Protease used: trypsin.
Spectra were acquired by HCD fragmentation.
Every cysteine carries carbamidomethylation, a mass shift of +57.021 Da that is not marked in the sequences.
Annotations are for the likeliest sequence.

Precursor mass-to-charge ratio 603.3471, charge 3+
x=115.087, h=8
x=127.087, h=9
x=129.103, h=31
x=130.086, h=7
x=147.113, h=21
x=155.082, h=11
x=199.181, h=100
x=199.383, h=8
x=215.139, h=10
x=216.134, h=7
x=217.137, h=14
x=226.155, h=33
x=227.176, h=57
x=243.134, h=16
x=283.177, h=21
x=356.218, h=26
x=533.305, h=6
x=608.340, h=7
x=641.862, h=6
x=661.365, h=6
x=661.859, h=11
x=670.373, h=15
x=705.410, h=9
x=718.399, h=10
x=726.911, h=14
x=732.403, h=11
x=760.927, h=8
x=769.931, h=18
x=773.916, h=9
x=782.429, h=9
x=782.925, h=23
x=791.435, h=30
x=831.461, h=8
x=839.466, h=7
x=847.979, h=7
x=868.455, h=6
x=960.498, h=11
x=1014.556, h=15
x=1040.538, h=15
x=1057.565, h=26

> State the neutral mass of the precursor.
With 1.00728 as the proton mass, (m/z − 1.00728) × 3 = 1807.019 Da.

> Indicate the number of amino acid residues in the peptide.
Its length is 16 residues.

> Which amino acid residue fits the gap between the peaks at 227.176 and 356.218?
The gap equals 129.042 and corresponds to glutamate (E), which has a residue mass of 129.043.

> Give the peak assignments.
a2 (199.18) | b2 (227.18) | PK internal (226.16) | y1-H2O (129.10) | y14(2+) (791.44) | b3 (356.22) | y9 (1057.57) | y14-NH3(2+) (782.93) | y1 (147.11) | GPK internal (283.18) | LE internal (243.13) | y12(2+) (670.37) | y9-NH3 (1040.54) | y13(2+) (726.91) | GP internal (155.08) | y12-NH3(2+) (661.86) | y6 (732.40) | y13-NH3(2+) (718.40) | LE-CO internal (215.14) | y14-H2O(2+) (782.43) | GP-CO internal (127.09) | y7 (831.46) | y1-NH3 (130.09) | y15(2+) (847.98) | y15-NH3(2+) (839.47) | y5 (661.37) | y11(2+) (641.86) | y4 (533.31)

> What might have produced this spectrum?
LLELGPKPEVAQQ[+0.9840]TRK (95%)

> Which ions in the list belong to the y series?
y1, y4, y5, y6, y7, y9, y11, y12, y13, y14 and y15.

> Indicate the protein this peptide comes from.
Coatomer subunit alpha (COPA, P53621), residues 1128 to 1143.

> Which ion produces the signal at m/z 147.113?
m/z 147.113 is identified as y1, representing the last residue (K), charge 1+.

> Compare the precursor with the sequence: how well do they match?
The error is -0.5 ppm, given a calculated m/z of 603.3474.